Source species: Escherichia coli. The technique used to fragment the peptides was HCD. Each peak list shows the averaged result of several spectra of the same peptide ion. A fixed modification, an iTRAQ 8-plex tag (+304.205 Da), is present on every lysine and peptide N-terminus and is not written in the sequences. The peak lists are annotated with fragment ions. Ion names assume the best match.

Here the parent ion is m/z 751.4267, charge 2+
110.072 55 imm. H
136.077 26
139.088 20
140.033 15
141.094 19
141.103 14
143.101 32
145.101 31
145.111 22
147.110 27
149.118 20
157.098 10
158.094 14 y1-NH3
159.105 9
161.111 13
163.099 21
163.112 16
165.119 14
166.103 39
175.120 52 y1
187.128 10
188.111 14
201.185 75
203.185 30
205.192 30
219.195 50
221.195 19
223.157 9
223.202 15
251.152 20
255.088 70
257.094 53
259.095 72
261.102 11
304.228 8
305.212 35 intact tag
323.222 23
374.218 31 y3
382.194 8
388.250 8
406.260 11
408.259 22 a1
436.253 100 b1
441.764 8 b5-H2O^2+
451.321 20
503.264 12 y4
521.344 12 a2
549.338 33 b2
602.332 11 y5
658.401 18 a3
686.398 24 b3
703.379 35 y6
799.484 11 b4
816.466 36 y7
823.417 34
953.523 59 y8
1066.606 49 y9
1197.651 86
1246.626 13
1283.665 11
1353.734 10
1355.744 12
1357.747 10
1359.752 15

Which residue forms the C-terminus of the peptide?
Arginine [R].

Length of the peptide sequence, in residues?
10 residues in total.

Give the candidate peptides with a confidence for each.
MLHLTVEQAR
Probability: 99%

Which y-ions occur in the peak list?
y1, y3, y4, y5, y6, y7, y8 and y9.

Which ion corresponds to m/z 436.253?
The signal at m/z 436.253 corresponds to b1, namely the first residue (M), charge 1+.

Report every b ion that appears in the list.
b1, b2, b3 and b4.

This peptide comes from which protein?
Nucleoside diphosphate kinase (ndk, P0A763), residues 39 to 48.